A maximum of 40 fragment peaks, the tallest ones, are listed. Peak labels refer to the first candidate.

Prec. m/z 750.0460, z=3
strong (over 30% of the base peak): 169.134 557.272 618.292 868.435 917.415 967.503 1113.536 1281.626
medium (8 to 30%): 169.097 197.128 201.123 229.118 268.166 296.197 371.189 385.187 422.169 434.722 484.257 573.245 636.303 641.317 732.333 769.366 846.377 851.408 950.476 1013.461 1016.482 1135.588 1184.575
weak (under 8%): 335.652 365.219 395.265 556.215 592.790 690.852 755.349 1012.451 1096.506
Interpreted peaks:
y3 +C(cam)DK	422.169
y5 +PV	618.292
y6 +N	732.333
y7 +N	846.377
y8 +A	917.415
y9 +V	1016.482
y10 +P	1113.536
y10 2+	557.272
y11 +A	1184.575
y11 2+	592.790
y12 +P	1281.626
y12 2+	641.317
y13 2+ +V	690.852
b5	573.245
b7 +PV	769.366
b8 +V	868.435
b9 +V	967.503
b11 +PA	1135.588
y10-NH3	1096.506
b5-NH3	556.215
b8-NH3	851.408
b9-NH3	950.476
int PA	169.097
int PV-CO	169.134
int PV	197.128
int VPA	268.166
int PVV	296.197
int VPAP	365.219
int PVVV	395.265
Candidate: IGNC(cam)QPVVVPAPVANNPVC(cam)DK, probability 0.99
Modified residues: carbamidomethylation on C4 and carbamidomethylation on C19
Elemental formula: C96H158N28O30S2
Calculated mass: 2247.1140 Da
Mass error: +1.0 ppm
Matched intensity: 86%
Cleavages seen: 12 of 20
Protein's organism: Psylliodes chrysocephalus
Stretches of unproven order: I1-Q5, P6-V7, P17-V18, C19-K21

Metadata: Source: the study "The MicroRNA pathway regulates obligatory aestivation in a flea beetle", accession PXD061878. Species sampled: Psylliodes chrysocephalus. The digestion used trypsin. Mass spectrometer Q Exactive, fragmentation HCD.